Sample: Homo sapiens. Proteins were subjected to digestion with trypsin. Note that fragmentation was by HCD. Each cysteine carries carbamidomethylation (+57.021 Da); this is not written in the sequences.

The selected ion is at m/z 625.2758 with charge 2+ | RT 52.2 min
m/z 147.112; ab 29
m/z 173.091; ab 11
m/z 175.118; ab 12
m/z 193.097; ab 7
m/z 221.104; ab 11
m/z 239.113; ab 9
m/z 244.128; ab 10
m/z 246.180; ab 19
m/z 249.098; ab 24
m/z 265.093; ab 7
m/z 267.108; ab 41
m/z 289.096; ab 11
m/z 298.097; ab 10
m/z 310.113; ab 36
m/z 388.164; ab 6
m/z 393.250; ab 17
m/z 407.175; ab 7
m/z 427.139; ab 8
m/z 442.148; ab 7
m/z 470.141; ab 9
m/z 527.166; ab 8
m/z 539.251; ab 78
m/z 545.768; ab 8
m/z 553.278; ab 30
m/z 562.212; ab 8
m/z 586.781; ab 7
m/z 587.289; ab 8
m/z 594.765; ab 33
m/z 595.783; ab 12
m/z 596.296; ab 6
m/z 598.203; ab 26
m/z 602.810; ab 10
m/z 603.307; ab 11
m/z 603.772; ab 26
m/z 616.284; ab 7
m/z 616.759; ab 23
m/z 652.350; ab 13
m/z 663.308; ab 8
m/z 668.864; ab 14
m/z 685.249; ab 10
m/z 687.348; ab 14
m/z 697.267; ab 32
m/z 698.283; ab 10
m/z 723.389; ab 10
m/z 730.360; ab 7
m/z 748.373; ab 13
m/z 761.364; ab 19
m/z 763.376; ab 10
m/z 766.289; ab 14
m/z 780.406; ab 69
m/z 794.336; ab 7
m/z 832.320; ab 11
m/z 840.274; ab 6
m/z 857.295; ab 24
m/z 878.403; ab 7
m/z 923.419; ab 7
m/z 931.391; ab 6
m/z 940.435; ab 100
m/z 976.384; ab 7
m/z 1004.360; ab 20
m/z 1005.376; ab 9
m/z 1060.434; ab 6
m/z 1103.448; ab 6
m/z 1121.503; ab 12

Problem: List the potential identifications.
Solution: [Carbamyl]-EHCGAVCFVK
P(correct): 0.99

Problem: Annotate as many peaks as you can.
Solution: 147.112 y1, 246.180 y2, 289.096 internal CGA, 298.097 internal HC, 310.113 b2, 388.164 internal CGAV, 393.250 y3, 407.175 internal VCF, 442.148 a3, 470.141 b3, 527.166 b4, 539.251 y9²⁺, 553.278 y4, 598.203 b5, 616.759 precursor-NH3²⁺, 652.350 y5, 697.267 b6, 723.389 y6, 763.376 y7-NH3, 780.406 y7, 857.295 b7, 923.419 y8-NH3, 940.435 y8, 1004.360 b8, 1103.448 b9

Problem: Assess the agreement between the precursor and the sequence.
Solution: Theoretical m/z 625.2763; mass error -0.7 ppm.

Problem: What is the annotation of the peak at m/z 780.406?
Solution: At m/z 780.406 the ion is y7, which denotes the last 7 residues (GAVCFVK), charge 1+.

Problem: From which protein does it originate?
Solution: Actin nucleation-promoting factor WAS (WAS, P42768), residues 67 to 76.